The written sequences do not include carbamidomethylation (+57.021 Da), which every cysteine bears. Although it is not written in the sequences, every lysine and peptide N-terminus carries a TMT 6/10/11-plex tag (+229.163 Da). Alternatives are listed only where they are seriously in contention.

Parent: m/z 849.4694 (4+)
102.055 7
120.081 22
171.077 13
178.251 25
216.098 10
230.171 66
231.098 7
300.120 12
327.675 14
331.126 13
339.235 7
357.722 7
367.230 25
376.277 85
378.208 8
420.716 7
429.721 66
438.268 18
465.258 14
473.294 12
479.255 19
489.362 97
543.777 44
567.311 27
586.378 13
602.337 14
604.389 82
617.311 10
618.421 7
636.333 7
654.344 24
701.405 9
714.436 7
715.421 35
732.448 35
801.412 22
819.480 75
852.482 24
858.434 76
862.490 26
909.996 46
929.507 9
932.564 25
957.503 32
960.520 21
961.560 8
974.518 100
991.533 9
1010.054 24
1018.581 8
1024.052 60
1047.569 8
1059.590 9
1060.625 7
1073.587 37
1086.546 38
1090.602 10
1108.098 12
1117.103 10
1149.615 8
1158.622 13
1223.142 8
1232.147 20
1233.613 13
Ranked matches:
#1 HAESFGVEFLKDEVVSTELSQDLK 99%
Mods: only the fixed ones
Molecular formula: C144[13C]12H247N32[15N]3O48
Monoisotopic mass: 3393.8276 Da
Error: +6.1 ppm
Intensity explained: 87%
Bonds covered: 21 of 23
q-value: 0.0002
Species: Desulfitobacterium hafniense
Observed mass: 3393.848 Da
Peak identities: 974.518 [b13++]; 489.362 [y2]; 376.277 [y1]; 604.389 [y3]; 858.434 [b6]; 819.480 [y5]; 429.721 [b6++]; 230.171 [cleaved tag]; 1024.052 [b14++]; 909.996 [b12++]; 543.777 [b8++]; 1086.546 [b8]; 1073.587 [b15++]; 732.448 [y4]; 715.421 [y4-NH3]; 957.503 [b7]; 567.311 [b3]; 932.564 [y6]; 367.230 [b1]; 654.344 [b4]; 852.482 [b11++]; 801.412 [b5]; 120.081 [F immonium]; 1232.147 [b18++]; 479.255 [b7++]; 438.268 [b2]; 602.337 [int. KDE]; 327.675 [b4++]; 1233.613 [b9]; 331.126 [int. SQD]; 586.378 [y3-H2O]; 1158.622 [b17-H2O++]; 1108.098 [b16-H2O++]; 473.294 [int. KD]; 216.098 [int. SQ]; 617.311 [b9++]; 1117.103 [b16++]; 929.507 [a7]; 701.405 [int. KDEV]; 1223.142 [b18-H2O++]; 714.436 [y4-H2O]; 231.098 [int. TE]; 102.055 [E immonium]; 420.716 [b6-H2O++]; 339.235 [a1]; 618.421 [int. FLK]; 636.333 [b4-H2O]; 357.722 [y4-H2O++]

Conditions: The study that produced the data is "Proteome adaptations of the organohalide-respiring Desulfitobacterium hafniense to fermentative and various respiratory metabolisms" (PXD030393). Species of origin: Desulfitobacterium hafniense DCB-2. The sample: strain: DCB-2; material: cells; extract: OFF-Gel peptide fraction; fraction: 02. Digested with trypsin. Spectra were acquired by HCD fragmentation; the instrument was Orbitrap Fusion Lumos.